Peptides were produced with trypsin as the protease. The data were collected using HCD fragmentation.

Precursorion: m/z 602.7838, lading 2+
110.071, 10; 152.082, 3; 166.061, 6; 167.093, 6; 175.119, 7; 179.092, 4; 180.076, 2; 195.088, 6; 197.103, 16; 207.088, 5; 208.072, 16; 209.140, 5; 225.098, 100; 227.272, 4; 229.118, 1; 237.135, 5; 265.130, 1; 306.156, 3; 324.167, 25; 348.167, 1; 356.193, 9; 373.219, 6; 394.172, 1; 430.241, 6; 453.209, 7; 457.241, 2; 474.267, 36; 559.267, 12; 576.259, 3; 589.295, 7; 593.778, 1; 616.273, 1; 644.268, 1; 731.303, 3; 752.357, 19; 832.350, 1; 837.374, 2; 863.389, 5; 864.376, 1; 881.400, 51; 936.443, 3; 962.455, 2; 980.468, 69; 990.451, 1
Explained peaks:
175.119	y1
373.219	y3
474.267	y4
589.295	y5
752.357	y6
881.400	y7
980.468	y8
559.267	y9^2+
225.098	b2
324.167	b3
453.209	b4
616.273	b5
731.303	b6
832.350	b7
356.193	y3-NH3
457.241	y4-NH3
863.389	y7-H2O
864.376	y7-NH3
962.455	y8-H2O
207.088	b2-H2O
306.156	b3-H2O
197.103	a2
593.778	prec-H2O^2+
209.140	int(HV-CO)
229.118	int(VE)
237.135	int(HV)
110.071	imm H
Ranked matches:
1. SHVEYDTPTR (99%)
Molecular formula: C51H77N15O19
Theoretical neutral mass: 1203.5520 Da
Precursor error: +0.9 ppm
Cleavages seen: 8 of 9
Peptide ends: one end was not made by the enzyme
Order not fixed by the main ion series: P8-T9